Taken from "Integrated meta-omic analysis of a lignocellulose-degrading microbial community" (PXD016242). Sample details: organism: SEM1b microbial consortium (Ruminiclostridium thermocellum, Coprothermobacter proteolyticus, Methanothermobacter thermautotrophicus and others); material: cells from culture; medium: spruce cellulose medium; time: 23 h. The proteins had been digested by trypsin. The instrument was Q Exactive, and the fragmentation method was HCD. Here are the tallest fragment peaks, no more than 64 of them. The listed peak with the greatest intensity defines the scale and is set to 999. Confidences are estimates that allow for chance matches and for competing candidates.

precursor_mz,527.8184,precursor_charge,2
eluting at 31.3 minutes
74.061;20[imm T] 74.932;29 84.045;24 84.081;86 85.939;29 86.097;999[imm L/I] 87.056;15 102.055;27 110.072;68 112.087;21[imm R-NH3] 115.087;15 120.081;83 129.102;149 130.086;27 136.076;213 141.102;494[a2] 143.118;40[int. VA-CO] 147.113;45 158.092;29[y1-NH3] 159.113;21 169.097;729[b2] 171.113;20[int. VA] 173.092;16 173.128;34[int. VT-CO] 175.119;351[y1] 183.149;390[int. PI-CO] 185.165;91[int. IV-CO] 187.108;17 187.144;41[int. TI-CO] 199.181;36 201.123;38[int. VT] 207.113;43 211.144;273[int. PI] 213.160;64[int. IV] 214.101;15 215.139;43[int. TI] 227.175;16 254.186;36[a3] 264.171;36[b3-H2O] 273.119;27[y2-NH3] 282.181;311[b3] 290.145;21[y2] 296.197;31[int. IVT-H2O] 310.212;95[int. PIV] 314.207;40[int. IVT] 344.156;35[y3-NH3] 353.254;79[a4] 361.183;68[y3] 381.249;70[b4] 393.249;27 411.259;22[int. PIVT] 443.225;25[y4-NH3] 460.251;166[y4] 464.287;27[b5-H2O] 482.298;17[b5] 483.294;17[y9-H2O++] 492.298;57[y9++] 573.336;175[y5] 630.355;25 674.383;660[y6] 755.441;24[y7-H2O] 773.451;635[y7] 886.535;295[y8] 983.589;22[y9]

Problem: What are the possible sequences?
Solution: APIVTIVAN[Deamidated]R [0.99]

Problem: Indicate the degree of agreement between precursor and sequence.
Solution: The m/z calculates to 527.8164, so the error is +3.8 ppm.